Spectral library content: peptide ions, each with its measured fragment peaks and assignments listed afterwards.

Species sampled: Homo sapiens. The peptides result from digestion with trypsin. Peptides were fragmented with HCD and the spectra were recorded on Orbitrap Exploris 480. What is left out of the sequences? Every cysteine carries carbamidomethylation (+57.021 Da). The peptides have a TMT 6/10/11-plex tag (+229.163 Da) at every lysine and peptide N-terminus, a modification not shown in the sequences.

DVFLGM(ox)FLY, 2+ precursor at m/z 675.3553
110.071 10
120.081 815 Imm-F
124.039 39
136.076 74 Imm-Y
146.096 15
165.055 24
182.081 50 y1
188.036 24
199.107 15
203.118 14
205.064 48 internal GM(ox)
227.103 29
230.170 76 tag ion
233.164 85 internal FL-CO
245.164 15
247.197 13
261.160 15 internal FL
267.116 27
295.165 39 y2
300.179 13
300.681 17
314.677 14
340.184 10
345.197 93 b1
352.133 12 internal GM(ox)F
352.712 82
367.228 46
376.276 15
381.223 79
388.206 16
416.272 51 a2
444.265 174 b2
473.778 14
482.277 71
538.822 14
563.341 71 a3
590.340 12
591.333 493 b3
627.345 10
703.398 15
704.418 193 b4
706.429 10
733.448 10 a5
760.438 15
761.438 999 b5
774.420 12
775.416 15
816.480 73
844.476 247 b6-CH4SO
873.462 23
908.474 295 b6
938.476 14
963.548 54
991.541 36 b7-CH4SO
1027.546 31
1055.553 32
1056.542 16
Estimated probability: 99%

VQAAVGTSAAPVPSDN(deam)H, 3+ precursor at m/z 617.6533
110.071 344 Imm-H
113.071 62
115.086 45
133.043 72
141.102 38 internal AP-CO
153.067 38
156.077 229 y1
159.077 80 internal GT
169.098 40 internal AP
169.133 224 internal PV-CO
171.077 79
175.120 45
185.093 49 internal PS
197.128 93 internal PV
210.087 171
225.099 47
228.099 47
230.170 322 tag ion
233.653 51
240.136 40 internal AAP
248.181 193
253.095 55 y2-H2O
271.104 204 y2
285.611 43 y5 2+
300.121 71 internal PSD
300.190 161
301.242 90 a1
329.239 149 b1
349.726 110
368.120 36 y3-H2O
376.275 316
378.235 114
386.130 133 y3
415.145 273 internal PSDN(deam)
433.159 72
447.315 107
450.280 39
454.262 93
455.157 76 y4-H2O
457.297 115 b2
463.269 108
466.301 73
473.162 189 y4
483.151 37
489.783 37
509.303 41
528.334 366 b3
534.196 44
552.204 270 y5-H2O
560.404 70
570.215 816 y5
571.382 40
572.228 65
599.371 999 b4
601.387 52
663.285 56
669.291 44
670.452 39
698.439 537 b5
755.461 218 b6
766.344 76
838.507 68
856.517 55 b7
925.532 111 b8-H2O
Estimated probability: 99%